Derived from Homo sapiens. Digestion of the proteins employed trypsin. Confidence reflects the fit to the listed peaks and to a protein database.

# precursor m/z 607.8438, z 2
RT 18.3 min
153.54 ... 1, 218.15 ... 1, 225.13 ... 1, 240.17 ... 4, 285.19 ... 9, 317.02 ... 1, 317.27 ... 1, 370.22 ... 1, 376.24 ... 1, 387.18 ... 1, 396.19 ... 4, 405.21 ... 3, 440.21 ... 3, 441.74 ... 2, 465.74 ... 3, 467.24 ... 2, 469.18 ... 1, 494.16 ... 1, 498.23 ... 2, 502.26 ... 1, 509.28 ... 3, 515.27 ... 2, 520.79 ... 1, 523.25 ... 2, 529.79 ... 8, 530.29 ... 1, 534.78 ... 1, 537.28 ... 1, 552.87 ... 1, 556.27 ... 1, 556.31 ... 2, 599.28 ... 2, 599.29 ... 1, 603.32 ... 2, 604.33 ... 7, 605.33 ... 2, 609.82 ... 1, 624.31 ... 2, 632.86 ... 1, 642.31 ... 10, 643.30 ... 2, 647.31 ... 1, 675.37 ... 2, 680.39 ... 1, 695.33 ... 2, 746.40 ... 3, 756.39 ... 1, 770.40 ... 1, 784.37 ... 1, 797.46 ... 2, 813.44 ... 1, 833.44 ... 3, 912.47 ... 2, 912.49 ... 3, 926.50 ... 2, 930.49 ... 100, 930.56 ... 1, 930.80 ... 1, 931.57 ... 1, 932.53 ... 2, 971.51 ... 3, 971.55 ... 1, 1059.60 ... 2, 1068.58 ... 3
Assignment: [Carbamidomethyl]-VKPSAASIDAAK
ID confidence: likely
Measured neutral mass: 1213.673 Da
Labelled peaks: 218.15 is y2, 285.19 is b2, 387.18 is y4-NH3, 465.74 is y10^2+, 520.79 is y11-H2O^2+, 529.79 is y11^2+, 534.78 is b11^2+, 604.33 is y6, 675.37 is y7, 680.39 is b7-H2O, 746.40 is y8, 833.44 is y9, 912.49 is y10-H2O, 926.50 is b9, 930.49 is y10, 1068.58 is b11